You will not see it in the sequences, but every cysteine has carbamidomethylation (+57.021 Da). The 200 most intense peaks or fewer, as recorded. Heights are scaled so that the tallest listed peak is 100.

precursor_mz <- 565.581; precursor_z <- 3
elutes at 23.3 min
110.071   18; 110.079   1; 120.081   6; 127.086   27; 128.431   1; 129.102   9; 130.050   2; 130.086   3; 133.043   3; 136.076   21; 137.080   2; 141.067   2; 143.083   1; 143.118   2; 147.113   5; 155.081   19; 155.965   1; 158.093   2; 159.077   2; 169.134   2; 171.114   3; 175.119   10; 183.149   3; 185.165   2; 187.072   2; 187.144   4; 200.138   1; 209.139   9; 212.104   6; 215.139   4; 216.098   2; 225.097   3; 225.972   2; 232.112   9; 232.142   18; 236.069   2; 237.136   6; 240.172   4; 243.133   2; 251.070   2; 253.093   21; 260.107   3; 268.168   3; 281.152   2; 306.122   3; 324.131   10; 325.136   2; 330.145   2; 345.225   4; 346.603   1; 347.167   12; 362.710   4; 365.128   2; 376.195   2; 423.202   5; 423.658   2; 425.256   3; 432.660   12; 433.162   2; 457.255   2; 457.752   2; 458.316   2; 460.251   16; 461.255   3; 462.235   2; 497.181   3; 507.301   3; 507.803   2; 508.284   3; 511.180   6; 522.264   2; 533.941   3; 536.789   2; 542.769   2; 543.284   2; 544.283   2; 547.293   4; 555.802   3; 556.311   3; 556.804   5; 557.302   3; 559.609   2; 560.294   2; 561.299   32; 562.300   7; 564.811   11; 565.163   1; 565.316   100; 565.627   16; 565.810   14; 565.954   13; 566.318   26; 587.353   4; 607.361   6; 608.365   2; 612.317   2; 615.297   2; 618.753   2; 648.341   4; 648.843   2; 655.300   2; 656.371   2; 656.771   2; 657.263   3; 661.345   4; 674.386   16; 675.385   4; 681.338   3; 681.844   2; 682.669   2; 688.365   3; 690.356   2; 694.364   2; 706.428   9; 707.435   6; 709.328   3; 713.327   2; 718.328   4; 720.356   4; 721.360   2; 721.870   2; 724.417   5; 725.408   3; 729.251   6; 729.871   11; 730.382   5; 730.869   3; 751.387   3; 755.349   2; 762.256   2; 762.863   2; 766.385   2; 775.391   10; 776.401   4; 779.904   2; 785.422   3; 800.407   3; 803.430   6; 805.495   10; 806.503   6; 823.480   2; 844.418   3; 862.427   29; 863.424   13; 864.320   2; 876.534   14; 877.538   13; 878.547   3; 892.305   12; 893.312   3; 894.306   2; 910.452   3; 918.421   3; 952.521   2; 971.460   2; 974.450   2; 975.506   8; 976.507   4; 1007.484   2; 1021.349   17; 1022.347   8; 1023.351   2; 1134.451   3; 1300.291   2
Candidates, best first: {"CVCHDGYELTLDGR": "99%"}
Theoretical neutral mass: 1693.7188 Da; Intensity explained: 27%; Bond coverage: 9 of 13; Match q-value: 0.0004; Source protein: Fibrillin-1 (SMAX5B_012734, A0A2U9BBN6); Measured neutral mass: 1693.721 Da
Interpreted peaks:
y5 561.30
Imm-Y 136.08
y2 232.14
Imm-H 110.07
b8 1021.35
y6 674.39
y4 460.25
b7 892.31
y3 347.17
y1 175.12
a2 232.11
b8 isotope 1022.35
y5 isotope 562.30
b6 729.25
y7 803.43
b8(2+) 511.18
y12(2+) 718.33
y6 isotope 675.39
a1 133.04
b9 1134.45
y4 isotope 461.26
b2 260.11
y7-H2O 785.42
b7 isotope 893.31
y12-H2O(2+) 709.33
b8 2nd isotope 1023.35
y5-H2O 543.28
b6(2+) 365.13
Imm-Y isotope 137.08
y1-NH3 158.09
a7 864.32
y5(2+) 281.15
y6-H2O 656.37
y3-NH3 330.15

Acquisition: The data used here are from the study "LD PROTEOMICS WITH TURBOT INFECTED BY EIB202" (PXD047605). This sample is of Scophthalmus maximus origin. Liver homogenised in sucrose buffer, lipid droplets purified by ultracentrifugation and washing, proteins extracted; 4D label-free LC-MS/MS on Q Exactive HF. Conditions of this sample: material: liver lipid droplets; time: 48 hours post-injection; treatment: PBS injection (control). Enzymatic digestion was performed using trypsin. Peptides were fragmented with HCD and the spectra were recorded on Q Exactive HF.